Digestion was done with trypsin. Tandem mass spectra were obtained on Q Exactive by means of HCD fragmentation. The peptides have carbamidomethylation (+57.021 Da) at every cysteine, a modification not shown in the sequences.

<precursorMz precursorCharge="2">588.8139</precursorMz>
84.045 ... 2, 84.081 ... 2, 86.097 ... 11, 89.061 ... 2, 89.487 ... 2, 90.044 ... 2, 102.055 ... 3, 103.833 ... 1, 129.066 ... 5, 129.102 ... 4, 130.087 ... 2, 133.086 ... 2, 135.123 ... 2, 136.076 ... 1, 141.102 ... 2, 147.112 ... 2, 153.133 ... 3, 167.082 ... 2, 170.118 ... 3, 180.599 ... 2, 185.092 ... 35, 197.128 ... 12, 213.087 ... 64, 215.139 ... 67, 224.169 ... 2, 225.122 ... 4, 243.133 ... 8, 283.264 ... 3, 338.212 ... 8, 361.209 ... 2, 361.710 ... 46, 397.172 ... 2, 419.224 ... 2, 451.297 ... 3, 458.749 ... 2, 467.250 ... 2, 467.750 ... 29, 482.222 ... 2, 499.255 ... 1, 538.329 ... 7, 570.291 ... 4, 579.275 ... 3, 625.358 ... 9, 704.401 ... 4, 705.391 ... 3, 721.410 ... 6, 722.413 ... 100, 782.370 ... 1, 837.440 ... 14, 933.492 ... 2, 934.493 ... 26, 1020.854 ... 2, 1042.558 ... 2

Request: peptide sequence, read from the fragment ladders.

Given a precursor m/z of 588.8139 and a charge of 2+, the neutral mass equals 1175.613 Da.

The y-ion series, read from the C-terminus, with a start of 19.018 (water plus a proton):
y1 153.133: +134.115 = K(+6.02)
y2 224.169: +71.036 = A
y3 338.212: +114.043 = N
y4 451.297: +113.085 = L/I
y5 538.329: +87.032 = S
y6 625.358: +87.029 = S
y7 722.413: +97.055 = P
y8 837.440: +115.027 = D
y9 934.493: +97.053 = P
The whole peptide (MH+) lies 242.13 above the last y ion, matching a mass that would fit E + L/I, or K + N

That gives [242.13 Da]PDPSSLNAK(+6); these steps do not settle the rest. Each L may be isoleucine.

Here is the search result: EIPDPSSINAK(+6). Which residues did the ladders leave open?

242.13 Da is EI, whose residues add up to 242.127.
Total: 1175.613 Da calculated, 1175.613 Da from the precursor.

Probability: 99%
Marked peaks:
* 84.045 = immonium E-H2O
* 86.097 = immonium L/I
* 102.055 = a1
* 135.123 = y1-H2O
* 153.133 = y1
* 167.082 = internal PS-H2O
* 185.092 = internal PS
* 213.087 = internal PD
* 215.139 = a2
* 224.169 = y2
* 225.122 = b2-H2O
* 243.133 = b2
* 338.212 = y3
* 361.710 = y7^2
* 397.172 = internal PDPS
* 419.224 = y8^2
* 451.297 = y4
* 458.749 = y9-H2O^2
* 467.750 = y9^2
* 538.329 = y5
* 570.291 = internal PSSINA
* 625.358 = y6
* 704.401 = y7-H2O
* 705.391 = y7-NH3
* 722.413 = y7
* 837.440 = y8
* 934.493 = y9